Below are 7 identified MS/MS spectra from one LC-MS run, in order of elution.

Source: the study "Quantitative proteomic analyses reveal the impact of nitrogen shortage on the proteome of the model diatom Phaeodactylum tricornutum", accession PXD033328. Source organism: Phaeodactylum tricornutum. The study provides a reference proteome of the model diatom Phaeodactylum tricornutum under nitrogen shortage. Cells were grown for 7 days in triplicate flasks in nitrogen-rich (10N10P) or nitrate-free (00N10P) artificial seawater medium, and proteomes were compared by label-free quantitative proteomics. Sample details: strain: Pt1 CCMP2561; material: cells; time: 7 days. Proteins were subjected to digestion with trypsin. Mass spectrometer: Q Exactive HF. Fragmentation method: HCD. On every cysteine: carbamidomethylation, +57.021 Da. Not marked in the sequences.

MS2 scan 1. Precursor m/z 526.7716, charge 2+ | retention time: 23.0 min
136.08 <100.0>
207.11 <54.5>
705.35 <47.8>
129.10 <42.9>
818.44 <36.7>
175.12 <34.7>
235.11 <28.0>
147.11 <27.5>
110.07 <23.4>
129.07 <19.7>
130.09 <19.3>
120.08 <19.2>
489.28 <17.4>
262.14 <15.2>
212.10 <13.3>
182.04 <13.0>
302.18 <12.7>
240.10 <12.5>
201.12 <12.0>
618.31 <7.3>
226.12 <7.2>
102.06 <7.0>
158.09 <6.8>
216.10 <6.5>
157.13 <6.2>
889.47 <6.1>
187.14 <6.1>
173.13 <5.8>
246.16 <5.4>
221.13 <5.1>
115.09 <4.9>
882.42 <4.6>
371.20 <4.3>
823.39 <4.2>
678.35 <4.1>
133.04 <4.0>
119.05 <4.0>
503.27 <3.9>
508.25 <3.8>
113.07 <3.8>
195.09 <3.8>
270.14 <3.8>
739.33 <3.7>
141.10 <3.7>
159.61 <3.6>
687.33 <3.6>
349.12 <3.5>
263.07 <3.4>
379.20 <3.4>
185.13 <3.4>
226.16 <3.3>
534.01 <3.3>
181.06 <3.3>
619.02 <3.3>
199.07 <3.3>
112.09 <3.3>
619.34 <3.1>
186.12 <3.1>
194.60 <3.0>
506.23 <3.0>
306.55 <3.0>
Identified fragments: {"175.12": "y1 +R", "489.28": "y4 +TNV", "618.31": "y5 +E", "705.35": "y6 +S", "818.44": "y7 +L", "889.47": "y8 +A", "235.11": "b2 +YA", "158.09": "y1-NH3", "371.20": "y3-NH3", "687.33": "y6-H2O", "207.11": "a2", "157.13": "internal-AL-CO", "173.13": "internal-LS-CO", "185.13": "internal-AL", "201.12": "internal-LS", "216.10": "internal-TN", "102.06": "imm E", "112.09": "imm R-NH3", "136.08": "imm Y"}
Peptide call: YALSETNVR (99%)
Bonds covered: 6 of 8
Residues the ladder does not order: T6-V8

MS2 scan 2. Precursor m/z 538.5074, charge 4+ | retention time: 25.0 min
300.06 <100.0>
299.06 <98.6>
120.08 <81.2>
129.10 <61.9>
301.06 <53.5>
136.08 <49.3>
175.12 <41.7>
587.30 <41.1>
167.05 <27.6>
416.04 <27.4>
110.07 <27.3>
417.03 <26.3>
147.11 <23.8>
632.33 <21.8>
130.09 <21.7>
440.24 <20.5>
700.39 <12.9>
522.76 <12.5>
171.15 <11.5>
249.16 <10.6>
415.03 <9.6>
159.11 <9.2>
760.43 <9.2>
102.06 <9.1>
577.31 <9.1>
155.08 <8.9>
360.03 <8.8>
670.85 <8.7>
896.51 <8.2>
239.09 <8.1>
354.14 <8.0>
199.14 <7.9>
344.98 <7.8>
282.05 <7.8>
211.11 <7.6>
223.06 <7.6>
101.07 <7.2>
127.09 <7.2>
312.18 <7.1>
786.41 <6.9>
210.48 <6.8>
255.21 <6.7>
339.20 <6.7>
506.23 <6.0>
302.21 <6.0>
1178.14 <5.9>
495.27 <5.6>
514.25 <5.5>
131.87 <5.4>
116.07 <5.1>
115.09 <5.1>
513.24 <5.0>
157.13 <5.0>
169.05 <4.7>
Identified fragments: {"175.12": "y1 +R", "312.18": "y2 +H", "440.24": "y3 +Q", "587.30": "y4 +F", "700.39": "y5 +L", "896.51": "y7 +PV", "354.14": "b3 +SEH", "101.07": "imm Q", "102.06": "imm E", "110.07": "imm H", "120.08": "imm F"}
Peptide call: SEHEDKSPTDEPVLFQHR (90%)
Bonds covered: 7 of 17
Residues the ladder does not order: S1-H3, E4-E11, P12-V13

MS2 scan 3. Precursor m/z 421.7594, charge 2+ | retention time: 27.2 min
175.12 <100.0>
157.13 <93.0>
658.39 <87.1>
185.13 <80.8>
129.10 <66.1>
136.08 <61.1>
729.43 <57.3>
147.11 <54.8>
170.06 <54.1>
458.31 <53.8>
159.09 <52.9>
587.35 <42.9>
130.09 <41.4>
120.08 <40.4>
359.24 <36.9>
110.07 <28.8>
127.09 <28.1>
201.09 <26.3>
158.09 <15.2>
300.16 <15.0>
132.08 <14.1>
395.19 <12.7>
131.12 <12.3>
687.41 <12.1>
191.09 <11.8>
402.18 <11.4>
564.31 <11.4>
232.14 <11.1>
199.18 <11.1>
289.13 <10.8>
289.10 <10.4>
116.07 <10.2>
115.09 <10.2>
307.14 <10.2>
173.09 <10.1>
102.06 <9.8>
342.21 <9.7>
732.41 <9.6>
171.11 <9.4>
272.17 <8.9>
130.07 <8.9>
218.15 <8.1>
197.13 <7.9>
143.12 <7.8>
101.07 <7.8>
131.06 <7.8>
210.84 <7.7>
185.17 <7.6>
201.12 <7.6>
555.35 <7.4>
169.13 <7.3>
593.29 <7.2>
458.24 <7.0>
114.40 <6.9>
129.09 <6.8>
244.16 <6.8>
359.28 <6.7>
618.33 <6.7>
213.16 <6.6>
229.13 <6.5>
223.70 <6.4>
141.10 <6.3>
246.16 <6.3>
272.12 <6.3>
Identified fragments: {"175.12": "y1 +R", "246.16": "y2 +A", "359.24": "y3 +L", "458.31": "y4 +V", "587.35": "y5 +E", "658.39": "y6 +A", "729.43": "y7 +A", "185.13": "b2 +LA", "158.09": "y1-NH3", "229.13": "y2-NH3", "342.21": "y3-NH3", "157.13": "a2", "173.09": "internal-AE-CO", "185.17": "internal-VL-CO", "201.09": "internal-AE", "213.16": "internal-VL", "272.12": "internal-AAE", "300.16": "internal-AEV", "102.06": "imm E"}
Peptide call: LAAEVLAR (99%)
Bonds covered: 7 of 7
Residues the ladder does not order: none

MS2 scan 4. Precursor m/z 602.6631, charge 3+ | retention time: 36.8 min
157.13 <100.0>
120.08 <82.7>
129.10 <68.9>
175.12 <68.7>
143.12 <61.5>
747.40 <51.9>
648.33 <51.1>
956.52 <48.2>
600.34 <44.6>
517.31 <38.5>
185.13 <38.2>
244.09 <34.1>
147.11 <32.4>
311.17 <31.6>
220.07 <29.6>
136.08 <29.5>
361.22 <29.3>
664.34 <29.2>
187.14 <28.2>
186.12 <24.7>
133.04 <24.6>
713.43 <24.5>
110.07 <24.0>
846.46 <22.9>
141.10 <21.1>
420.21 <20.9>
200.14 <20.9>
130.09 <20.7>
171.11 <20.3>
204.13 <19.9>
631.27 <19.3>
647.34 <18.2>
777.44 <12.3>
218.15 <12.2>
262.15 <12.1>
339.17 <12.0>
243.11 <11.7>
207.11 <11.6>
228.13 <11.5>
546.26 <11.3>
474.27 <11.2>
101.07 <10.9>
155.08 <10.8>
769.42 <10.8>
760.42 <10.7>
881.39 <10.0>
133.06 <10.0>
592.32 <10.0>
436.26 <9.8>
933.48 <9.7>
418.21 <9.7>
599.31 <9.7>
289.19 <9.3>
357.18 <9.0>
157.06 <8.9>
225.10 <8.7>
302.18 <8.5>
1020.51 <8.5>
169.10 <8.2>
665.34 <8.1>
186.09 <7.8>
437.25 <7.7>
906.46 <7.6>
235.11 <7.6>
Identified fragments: {"147.11": "y1 +K", "204.13": "y2 +G", "420.21": "y4 +TD", "647.34": "y7 +GAV", "760.42": "y8 +I", "437.25": "y9(2+) +I", "933.48": "b8", "129.10": "y1-H2O", "130.09": "y1-NH3", "186.12": "y2-H2O", "101.07": "imm Q", "110.07": "imm H"}
Peptide call: IKQDHPDVIIGAVTDGK (90%)
Bonds covered: 6 of 16
Residues the ladder does not order: I1-V8, G11-V13, T14-D15
Probably co-isolated: AIDQIM(ox)GVSVR (2+, m/z 602.82): y1 175.12, b2 185.13, y3 361.22, y5 517.31, y6 664.34, y9 1020.51

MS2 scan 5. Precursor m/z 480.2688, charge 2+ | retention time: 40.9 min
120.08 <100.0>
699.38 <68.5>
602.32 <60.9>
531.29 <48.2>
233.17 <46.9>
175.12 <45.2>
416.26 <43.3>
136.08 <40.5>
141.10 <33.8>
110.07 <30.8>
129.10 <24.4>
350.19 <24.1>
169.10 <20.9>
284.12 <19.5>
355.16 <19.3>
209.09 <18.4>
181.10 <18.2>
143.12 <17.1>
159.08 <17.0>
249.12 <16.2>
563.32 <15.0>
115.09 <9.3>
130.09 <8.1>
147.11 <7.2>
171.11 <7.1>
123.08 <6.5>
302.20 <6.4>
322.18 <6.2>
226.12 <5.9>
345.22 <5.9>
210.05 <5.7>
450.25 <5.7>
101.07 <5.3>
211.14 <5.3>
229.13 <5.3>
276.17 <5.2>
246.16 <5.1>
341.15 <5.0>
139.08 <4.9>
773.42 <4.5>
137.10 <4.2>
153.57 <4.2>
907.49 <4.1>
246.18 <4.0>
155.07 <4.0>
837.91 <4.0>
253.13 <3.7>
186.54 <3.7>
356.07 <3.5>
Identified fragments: {"175.12": "y1 +R", "246.16": "y2 +A", "345.22": "y3 +V", "416.26": "y4 +A", "531.29": "y5 +D", "602.32": "y6 +A", "699.38": "y7 +P", "350.19": "y7(2+)", "229.13": "y2-NH3", "233.17": "a2", "141.10": "internal-PA-CO", "143.12": "internal-AV-CO", "169.10": "internal-PA", "171.11": "internal-AV", "284.12": "internal-PAD", "355.16": "internal-PADA", "120.08": "imm F"}
Peptide call: LFPADAVAR (99%)
Bonds covered: 7 of 8
Residues the ladder does not order: L1-F2

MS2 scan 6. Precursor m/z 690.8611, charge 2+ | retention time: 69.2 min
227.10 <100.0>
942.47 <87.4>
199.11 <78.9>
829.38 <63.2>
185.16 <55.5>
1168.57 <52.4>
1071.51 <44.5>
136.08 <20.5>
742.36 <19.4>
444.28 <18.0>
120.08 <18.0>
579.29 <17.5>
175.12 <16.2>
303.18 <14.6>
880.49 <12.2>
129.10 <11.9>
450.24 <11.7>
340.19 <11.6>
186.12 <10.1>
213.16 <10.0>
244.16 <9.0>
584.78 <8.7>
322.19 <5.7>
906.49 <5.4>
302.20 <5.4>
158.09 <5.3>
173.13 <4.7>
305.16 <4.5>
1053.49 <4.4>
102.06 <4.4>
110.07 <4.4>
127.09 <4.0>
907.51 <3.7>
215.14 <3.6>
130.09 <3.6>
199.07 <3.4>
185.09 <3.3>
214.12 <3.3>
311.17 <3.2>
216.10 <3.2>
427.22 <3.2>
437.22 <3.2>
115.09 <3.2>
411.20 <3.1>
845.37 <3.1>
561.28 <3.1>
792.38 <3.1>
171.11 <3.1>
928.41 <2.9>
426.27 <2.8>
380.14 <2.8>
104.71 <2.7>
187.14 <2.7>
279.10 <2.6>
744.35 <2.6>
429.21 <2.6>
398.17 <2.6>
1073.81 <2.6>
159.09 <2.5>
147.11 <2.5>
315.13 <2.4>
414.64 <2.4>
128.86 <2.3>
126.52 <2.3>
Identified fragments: {"175.12": "y1 +R", "322.19": "y2 +F", "450.24": "y3 +Q", "579.29": "y4 +E", "742.36": "y5 +Y", "829.38": "y6 +S", "942.47": "y7 +L", "1071.51": "y8 +E", "1168.57": "y9 +P", "584.78": "y9(2+)", "213.16": "b2 +VI", "158.09": "y1-NH3", "305.16": "y2-NH3", "561.28": "y4-H2O", "1053.49": "y8-H2O", "185.16": "a2", "199.11": "internal-PE-CO", "227.10": "internal-PE", "340.19": "internal-IPE", "380.14": "internal-SYE", "102.06": "imm E", "120.08": "imm F", "136.08": "imm Y"}
Peptide call: VIPELSYEQFR (99%)
Bonds covered: 9 of 10
Residues the ladder does not order: V1-I2

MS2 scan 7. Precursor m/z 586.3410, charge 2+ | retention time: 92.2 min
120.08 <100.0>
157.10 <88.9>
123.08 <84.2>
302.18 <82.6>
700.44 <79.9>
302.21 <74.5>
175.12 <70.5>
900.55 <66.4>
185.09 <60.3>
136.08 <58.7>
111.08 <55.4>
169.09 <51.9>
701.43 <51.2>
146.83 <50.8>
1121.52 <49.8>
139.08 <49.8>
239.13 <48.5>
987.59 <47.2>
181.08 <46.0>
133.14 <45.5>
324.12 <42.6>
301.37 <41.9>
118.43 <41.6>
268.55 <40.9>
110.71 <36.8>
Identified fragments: {"175.12": "y1 +R", "700.44": "y6", "900.55": "y8 +SI", "987.59": "y9 +S", "185.09": "b2 +SP", "157.10": "a2"}
Peptide call: SPSSILGLLER (90%)
Bonds covered: 4 of 10
Residues the ladder does not order: S1-P2, S4-I5, L6-E10